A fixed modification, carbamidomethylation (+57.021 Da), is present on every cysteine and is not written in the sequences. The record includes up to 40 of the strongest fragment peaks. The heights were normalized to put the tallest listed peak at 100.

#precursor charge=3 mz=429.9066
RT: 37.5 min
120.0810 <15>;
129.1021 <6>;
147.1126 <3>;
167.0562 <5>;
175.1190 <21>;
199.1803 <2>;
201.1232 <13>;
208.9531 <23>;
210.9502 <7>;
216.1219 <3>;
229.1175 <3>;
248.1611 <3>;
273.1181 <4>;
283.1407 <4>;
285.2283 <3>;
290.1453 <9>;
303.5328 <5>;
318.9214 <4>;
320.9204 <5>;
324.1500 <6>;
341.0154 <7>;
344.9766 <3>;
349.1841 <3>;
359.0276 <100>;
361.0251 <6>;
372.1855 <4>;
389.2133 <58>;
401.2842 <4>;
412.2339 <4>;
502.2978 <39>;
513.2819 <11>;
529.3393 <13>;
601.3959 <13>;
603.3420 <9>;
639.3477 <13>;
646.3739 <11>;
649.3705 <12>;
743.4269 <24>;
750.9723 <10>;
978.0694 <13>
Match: DIKPANFLVDR [firm]
Modified residues: none
Molecular formula: C58H94N16O17
Theoretical neutral mass: 1286.6983 Da
Error: -0.2 ppm
Bond coverage: 6 of 10
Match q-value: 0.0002
Source protein: Protein kinase domain-containing protein (CHLRE_08g384900v5, A0A2K3DIA9)
Residues: 170-180
Protein's organism: Chlamydomonas reinhardtii
Order not fixed by the main ion series: D1-I2, K3-N6
Explained peaks: {"120.0810": "Imm-F", "175.1190": "y1", "201.1232": "a2", "229.1175": "b2", "273.1181": "y2-NH3", "283.1407": "internal-PAN", "290.1453": "y2", "372.1855": "y3-NH3", "389.2133": "y3", "502.2978": "y4", "639.3477": "b6", "649.3705": "y5"}

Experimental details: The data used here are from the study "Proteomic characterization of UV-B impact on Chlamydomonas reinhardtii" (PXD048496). The sample was obtained from Chlamydomonas reinhardtii. The protease used was trypsin. The instrument was Q Exactive HF.